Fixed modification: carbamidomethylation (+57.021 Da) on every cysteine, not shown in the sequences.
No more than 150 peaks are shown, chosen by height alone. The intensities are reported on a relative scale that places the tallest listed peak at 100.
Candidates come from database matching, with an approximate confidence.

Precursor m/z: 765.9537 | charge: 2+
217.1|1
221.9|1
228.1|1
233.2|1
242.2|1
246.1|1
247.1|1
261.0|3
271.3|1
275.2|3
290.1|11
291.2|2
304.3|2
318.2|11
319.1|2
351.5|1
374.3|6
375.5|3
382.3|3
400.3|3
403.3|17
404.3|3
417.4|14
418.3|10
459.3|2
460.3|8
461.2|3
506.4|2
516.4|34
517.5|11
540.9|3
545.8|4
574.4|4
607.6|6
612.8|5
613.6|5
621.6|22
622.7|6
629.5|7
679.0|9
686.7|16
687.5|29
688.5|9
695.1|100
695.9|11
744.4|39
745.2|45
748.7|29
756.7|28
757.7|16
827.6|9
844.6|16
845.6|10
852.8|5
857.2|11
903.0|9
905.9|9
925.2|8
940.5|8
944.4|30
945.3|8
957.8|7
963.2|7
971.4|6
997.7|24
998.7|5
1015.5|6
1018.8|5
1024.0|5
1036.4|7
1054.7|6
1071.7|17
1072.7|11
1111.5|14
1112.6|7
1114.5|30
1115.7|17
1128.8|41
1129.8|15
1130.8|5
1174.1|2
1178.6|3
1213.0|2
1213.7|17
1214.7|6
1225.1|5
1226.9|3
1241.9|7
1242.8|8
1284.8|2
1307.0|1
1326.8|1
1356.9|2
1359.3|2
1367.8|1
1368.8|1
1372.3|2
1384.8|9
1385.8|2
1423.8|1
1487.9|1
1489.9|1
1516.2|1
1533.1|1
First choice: YGPGTVLVGLK[Carbamyl]KQK (medium); or YGPGTVLVGLKK[Carbamyl]QK (very low)
Protein match: Uncharacterized protein C11orf16 homolog (D7h11orf16, Q9JJR6)
Location: 170-183
Taxon: Mus musculus
Neutral mass: 1529.893 Da
Assignments (first sequence): b11 at 1128.8; y6 at 744.4; y5 at 687.5; y3 at 403.3; y11 at 1213.7; b9 at 844.6; b11 13C at 1129.8; b11-NH3 at 1111.5; a3 at 290.1; b3 at 318.2; b9 13C at 845.6; b13 at 1384.8; b11-NH3 13C at 1112.6; y11++ at 607.6; y11 13C at 1214.7; y4 at 574.4; y3 13C at 404.3; y2 at 275.2; a13 at 1356.9; b13 13C at 1385.8

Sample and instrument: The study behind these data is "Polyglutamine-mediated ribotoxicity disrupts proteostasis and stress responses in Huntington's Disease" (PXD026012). Species in the dataset: Homo sapiens and Mus musculus. Proteolysis: trypsin. MS2 resolution: low (0.5 m/z tolerance).